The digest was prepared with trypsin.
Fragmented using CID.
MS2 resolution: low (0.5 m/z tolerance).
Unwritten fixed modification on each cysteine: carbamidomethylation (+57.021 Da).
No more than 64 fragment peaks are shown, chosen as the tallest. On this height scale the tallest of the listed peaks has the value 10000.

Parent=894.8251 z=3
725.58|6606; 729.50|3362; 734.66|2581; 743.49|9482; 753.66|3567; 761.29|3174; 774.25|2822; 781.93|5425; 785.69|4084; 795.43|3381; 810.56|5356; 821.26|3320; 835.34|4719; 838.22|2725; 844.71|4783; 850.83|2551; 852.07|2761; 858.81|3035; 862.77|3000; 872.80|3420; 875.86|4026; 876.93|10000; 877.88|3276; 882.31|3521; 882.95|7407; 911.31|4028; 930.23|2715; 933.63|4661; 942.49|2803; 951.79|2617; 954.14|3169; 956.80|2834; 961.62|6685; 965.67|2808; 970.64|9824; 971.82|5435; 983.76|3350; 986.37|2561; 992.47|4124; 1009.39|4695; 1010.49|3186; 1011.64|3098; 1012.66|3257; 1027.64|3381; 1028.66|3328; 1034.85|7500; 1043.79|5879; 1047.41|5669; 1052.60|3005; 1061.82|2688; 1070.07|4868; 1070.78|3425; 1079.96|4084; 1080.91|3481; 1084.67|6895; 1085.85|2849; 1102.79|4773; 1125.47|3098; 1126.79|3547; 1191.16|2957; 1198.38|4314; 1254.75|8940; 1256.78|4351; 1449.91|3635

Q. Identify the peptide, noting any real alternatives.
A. AVLELAGVADILSKSLGSNTPINMIR [0.99]

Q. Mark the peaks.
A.
m/z 734.66: b15(2+)
m/z 743.49: y6
m/z 753.66: b8
m/z 844.71: y7
m/z 872.80: y16(2+)
m/z 930.23: y17(2+)
m/z 956.80: y18-H2O(2+)
m/z 965.67: y18(2+)
m/z 970.64: b20(2+)
m/z 1043.79: y20(2+)
m/z 1102.79: y10
m/z 1198.38: b24(2+)
m/z 1256.78: y24(2+)

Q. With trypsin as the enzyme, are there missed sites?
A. Yes; the enzyme missed 1, after K14.

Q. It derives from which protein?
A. Small ribosomal subunit protein uS5 (rpsE, P21467), residues 113 to 138.

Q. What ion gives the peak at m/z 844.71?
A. m/z 844.71 is labelled y7, which refers to the last 7 residues (TPINMIR), charge 1+.